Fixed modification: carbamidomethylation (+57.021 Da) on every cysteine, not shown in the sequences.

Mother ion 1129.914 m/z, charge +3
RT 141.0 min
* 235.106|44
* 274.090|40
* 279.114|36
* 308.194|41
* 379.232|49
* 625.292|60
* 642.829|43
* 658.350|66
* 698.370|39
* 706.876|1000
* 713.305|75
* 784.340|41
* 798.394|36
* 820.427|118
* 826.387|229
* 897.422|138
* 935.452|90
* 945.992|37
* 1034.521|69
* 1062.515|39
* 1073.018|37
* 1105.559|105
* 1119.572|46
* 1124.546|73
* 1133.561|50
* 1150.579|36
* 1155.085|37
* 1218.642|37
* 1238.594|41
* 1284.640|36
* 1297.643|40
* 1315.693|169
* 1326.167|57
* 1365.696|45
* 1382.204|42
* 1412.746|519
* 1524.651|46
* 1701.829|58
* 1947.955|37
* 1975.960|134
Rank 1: AYYNLLNQVAPKGDEEGIPPIAVDMSGLREK - probable
PTMs: none
Calculated mass: 3386.7180 Da
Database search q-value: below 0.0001
Precursor neutral mass: 3386.720 Da
Stretches of unproven order: A1-Y2, Y3-L5, L6-V9, P11-I18, M25-K31
Annotation: b2 at 235.106, int(IPP) at 308.194, int(PPIA) at 379.232, b5 at 625.292, y12^2+ at 658.350, y13^2+ at 706.876, y7 at 820.427, y8 at 935.452, y9 at 1034.521, b9-NH3 at 1062.515, y10 at 1105.559, y21^2+ at 1119.572, b10-NH3 at 1133.561, b10 at 1150.579, y22^2+ at 1155.085, y11 at 1218.642, b24^2+ at 1284.640, y12 at 1315.693, y26^2+ at 1382.204, y13 at 1412.746, a18 at 1947.955, b18 at 1975.960

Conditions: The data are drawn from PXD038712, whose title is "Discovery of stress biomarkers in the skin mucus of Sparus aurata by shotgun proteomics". Species of origin: Sparus aurata. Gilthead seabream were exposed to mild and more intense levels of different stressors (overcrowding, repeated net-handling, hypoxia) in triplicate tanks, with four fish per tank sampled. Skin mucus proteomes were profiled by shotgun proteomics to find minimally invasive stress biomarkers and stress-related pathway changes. The sample: material: skin mucus; treatment: hypoxia. enzyme=trypsin. The data come from Q Exactive.